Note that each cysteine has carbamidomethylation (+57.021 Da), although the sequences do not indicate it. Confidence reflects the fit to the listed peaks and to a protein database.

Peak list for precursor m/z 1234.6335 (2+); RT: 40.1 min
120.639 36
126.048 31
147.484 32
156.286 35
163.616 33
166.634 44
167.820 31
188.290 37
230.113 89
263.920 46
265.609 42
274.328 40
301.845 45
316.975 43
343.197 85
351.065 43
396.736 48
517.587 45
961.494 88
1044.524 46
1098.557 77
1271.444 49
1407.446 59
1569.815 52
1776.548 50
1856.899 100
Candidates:
- TQLLGVSAETLQEHTAVSEEVAR | 90%
Chemical formula: C104H174N30O39 | Backbone bonds with an ion: 5 of 22 | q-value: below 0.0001
Explained peaks:
961.494: y9
1098.557: y10
1856.899: y17
230.113: b2
343.197: b3

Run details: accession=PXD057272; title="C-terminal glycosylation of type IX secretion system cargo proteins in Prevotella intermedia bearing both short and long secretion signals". organism=Prevotella intermedia ATCC 25611 = DSM 20706. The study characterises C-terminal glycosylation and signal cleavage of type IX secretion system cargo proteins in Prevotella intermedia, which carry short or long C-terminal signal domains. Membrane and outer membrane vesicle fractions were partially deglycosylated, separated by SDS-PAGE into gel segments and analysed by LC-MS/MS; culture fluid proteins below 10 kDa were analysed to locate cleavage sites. Sample conditions: strain: ATCC 25611; medium: brain-heart infusion and tryptic soy broth with hemin, vitamin K and cysteine; time: 24 h growth. Protease: trypsin. Instrument of acquisition: Orbitrap Fusion Lumos.